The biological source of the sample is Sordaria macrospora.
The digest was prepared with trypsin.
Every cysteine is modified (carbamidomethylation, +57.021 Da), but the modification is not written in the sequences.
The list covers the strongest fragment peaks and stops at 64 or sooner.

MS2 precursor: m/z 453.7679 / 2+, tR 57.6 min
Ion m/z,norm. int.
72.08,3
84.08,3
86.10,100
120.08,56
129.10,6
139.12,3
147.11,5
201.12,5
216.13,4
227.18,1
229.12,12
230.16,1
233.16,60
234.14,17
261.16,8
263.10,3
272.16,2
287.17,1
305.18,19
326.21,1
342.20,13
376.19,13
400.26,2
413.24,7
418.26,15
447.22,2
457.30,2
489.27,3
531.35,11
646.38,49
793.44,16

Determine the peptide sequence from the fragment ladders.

The precursor, m/z 453.7679 with charge state 2+, has neutral mass 905.521 Da.

Starting from water plus a proton (19.018), the y series reads from the C-terminus:
y1 147.11: +128.09 = K
y2 234.14: +87.03 = S
y3 305.18: +71.04 = A
y4 418.26: +113.08 = L/I
y5 531.35: +113.09 = L/I
y6 646.38: +115.03 = D
y7 793.44: +147.06 = F
Final y -> MH+: 113.09 = L/I

b series, N-terminal end first, starting from the mass of a proton (1.007):
b2 261.16: +260.15 = a gap that could be F + L/I
b3 376.19: +115.03 = D
b4 489.27: +113.08 = L/I

The matched peptide reads LFDILASK and has a calculated mass of 905.522 Da. These steps cannot tell L from I.

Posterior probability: 0.99
Fragment annotation: 84.08 imm K-17, 86.10 imm L/I, 120.08 imm F, 129.10 y1-18, 147.11 y1, 201.12 y4-17^2, 216.13 y2-18, 227.18 int IL, 229.12 int DI, 233.16 a2, 234.14 y2, 261.16 b2, 263.10 int FD, 272.16 int LAS, 287.17 y3-18, 305.18 y3, 342.20 int DIL, 376.19 b3, 400.26 y4-18, 413.24 int DILA, 418.26 y4, 489.27 b4, 531.35 y5, 646.38 y6, 793.44 y7